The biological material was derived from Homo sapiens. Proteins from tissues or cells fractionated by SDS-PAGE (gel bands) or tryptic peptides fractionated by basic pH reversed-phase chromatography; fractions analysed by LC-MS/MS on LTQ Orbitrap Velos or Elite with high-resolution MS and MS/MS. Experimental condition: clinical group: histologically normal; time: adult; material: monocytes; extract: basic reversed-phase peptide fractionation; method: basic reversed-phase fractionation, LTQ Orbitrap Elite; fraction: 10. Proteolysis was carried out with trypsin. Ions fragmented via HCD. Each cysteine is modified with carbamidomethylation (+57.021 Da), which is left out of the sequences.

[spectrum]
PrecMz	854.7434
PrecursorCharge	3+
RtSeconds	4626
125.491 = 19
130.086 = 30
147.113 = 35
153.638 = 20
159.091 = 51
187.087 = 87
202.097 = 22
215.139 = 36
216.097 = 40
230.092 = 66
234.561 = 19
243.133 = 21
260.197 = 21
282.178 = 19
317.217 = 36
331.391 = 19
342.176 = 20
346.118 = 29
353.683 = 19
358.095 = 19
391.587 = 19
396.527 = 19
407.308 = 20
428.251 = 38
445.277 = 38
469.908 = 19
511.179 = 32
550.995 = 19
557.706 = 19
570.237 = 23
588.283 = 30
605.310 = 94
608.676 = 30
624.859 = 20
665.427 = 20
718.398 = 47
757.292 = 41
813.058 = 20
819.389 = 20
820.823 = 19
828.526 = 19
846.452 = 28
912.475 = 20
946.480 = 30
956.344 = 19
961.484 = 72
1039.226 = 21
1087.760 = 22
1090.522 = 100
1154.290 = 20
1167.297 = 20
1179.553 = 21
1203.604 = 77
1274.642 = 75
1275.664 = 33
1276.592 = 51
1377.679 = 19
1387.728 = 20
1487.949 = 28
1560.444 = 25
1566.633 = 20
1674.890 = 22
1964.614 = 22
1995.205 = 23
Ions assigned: 130.086 y1-NH3, 147.113 y1, 159.091 imm(W), 202.097 a1, 215.139 int. TL, 216.097 int. NT, 230.092 b1, 243.133 int. EI, 260.197 y2, 317.217 y3, 346.118 int. CQG, 428.251 y4-NH3, 445.277 y4, 588.283 y5-NH3, 605.310 y5, 718.398 y6, 757.292 b6-H2O, 846.452 y7, 961.484 y8, 1090.522 y9, 1203.604 y10, 1274.642 y11, 1387.728 y12
Assignment: (+43.01)-WNTDNTLGTEIAIEDQICQGLK [0.99]
Modifications: carbamylation on the N-terminus; Bond coverage: 13 of 21; Protein match: Non-selective voltage-gated ion channel VDAC2 (VDAC2, P45880); Location: 86-107; Organism: Homo sapiens; Residues whose order the peaks leave open: N2-E10